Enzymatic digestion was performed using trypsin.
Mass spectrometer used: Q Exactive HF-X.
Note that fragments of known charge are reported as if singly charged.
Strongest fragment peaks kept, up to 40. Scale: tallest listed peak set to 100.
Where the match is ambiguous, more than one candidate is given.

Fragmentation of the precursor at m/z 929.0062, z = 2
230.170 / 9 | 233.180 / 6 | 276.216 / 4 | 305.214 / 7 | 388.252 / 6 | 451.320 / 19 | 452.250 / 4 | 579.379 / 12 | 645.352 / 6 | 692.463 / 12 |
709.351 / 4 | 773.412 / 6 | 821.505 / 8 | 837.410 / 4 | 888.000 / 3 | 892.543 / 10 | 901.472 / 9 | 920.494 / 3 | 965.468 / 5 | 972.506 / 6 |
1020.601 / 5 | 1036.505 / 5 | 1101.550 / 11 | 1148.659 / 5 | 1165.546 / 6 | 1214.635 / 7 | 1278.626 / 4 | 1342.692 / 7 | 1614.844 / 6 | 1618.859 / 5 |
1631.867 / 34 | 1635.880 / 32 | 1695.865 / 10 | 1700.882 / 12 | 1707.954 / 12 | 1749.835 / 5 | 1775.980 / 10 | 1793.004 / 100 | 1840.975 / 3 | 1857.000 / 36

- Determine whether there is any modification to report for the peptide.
  Yes, the peptide has a TMTpro tag on the N-terminus, oxidation on M1 and a TMTpro tag on K10.

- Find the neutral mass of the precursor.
  The value is 1855.998 Da, the product of (m/z − 1.00728) and 2.

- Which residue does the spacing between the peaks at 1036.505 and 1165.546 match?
  Observed 129.041, residue mass 129.043, matched to glutamate (E).

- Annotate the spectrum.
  {"y1 +K(tmtpro)": 451.320, "y2 +Q": 579.379, "y3 +L": 692.463, "y4 +E": 821.505, "y5 +A": 892.543, "y6 +Q": 1020.601, "y7 +Q": 1148.659, "b1 +(tmtpro)-M(ox)": 452.250, "b3 +QE": 709.351, "b4 +Q": 837.410, "b5 +Q": 965.468, "b6 +A": 1036.505, "b7 +E": 1165.546, "b8 +L": 1278.626, "b3-CH4SO": 645.352, "b4-CH4SO": 773.412, "b5-CH4SO": 901.472, "b6-CH4SO": 972.506, "b7-CH4SO": 1101.550, "b8-CH4SO": 1214.635, "b9-CH4SO": 1342.692, "precursor-NH3++": 920.494, "precursor": 1857.000, "tag ion": 305.214}

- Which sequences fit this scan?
    (tmtpro)-M(ox)QEQQAELQK(tmtpro) - near certain, 99%

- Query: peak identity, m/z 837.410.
  The peak at m/z 837.410 is assigned to b4, which represents the first 4 residues (MQEQ), charge 1+.

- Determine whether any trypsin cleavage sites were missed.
  The peptide contains none.

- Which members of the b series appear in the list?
  b1, b3, b4, b5, b6, b7 and b8.